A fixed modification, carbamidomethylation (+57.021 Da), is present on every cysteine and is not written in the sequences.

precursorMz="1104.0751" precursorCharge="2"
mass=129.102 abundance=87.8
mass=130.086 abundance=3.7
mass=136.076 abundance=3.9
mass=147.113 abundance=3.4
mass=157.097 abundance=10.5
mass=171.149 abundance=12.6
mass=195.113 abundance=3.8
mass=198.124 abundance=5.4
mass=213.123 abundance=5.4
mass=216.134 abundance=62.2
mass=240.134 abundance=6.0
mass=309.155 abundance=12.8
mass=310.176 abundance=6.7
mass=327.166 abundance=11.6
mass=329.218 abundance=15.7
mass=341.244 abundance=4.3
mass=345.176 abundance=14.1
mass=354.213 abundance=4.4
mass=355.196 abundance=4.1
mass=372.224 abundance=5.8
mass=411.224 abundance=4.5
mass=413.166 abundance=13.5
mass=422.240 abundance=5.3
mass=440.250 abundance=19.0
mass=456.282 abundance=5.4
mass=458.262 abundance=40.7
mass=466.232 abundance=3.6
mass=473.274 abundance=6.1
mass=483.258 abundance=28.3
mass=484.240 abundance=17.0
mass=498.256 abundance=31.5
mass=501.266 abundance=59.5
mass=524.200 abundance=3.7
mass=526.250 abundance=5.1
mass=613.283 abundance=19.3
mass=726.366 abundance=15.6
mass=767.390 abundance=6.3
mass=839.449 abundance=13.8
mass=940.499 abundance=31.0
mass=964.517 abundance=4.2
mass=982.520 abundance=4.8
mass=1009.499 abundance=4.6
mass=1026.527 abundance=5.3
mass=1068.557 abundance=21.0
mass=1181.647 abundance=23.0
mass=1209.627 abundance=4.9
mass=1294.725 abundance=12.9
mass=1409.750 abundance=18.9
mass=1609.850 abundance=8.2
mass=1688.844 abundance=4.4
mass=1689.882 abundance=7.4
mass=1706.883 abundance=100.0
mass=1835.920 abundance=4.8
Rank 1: [Carbamyl]-LSKEPAEDILQTLLDSTYK (confidence 0.90)
PTMs: carbamylation on the N-terminus
Monoisotopic mass: 2206.1369 Da
Error: -0.6 ppm
Bond coverage: 16 of 18
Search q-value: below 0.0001
From protein: Lanosterol 14-alpha demethylase (Cyp51a1, Q8K0C4)
Protein positions: 273-291
Precursor neutral mass: 2206.136 Da
Order not shown by the fragments: P5-E7
Peaks accounted for: {"a1": 129.102, "y1-NH3": 130.086, "imm. Y": 136.076, "y1": 147.113, "b1": 157.097, "a2": 216.134, "y2": 310.176, "int SKE-H2O": 327.166, "int SKE": 345.176, "b3-H2O": 354.213, "b3-NH3": 355.196, "b3": 372.224, "y3": 411.224, "int PAED": 413.166, "int ILQT": 456.282, "a4": 473.274, "b4-H2O": 483.258, "b4-NH3": 484.240, "y4": 498.256, "b4": 501.266, "int PAEDI": 526.250, "y5": 613.283, "y6": 726.366, "y7": 839.449, "y8": 940.499, "y17 2+": 982.520, "y9": 1068.557, "y10": 1181.647, "y11": 1294.725, "y12": 1409.750, "y15": 1706.883, "y16": 1835.920}

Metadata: The sample comes from Mus musculus. The sample: strain: NIH3T3; material: cell lysate; extract: biotinylated 20(S)-hydroxycholesterol probe pulldown. Digestion enzyme: trypsin. Fragmentation was done with HCD.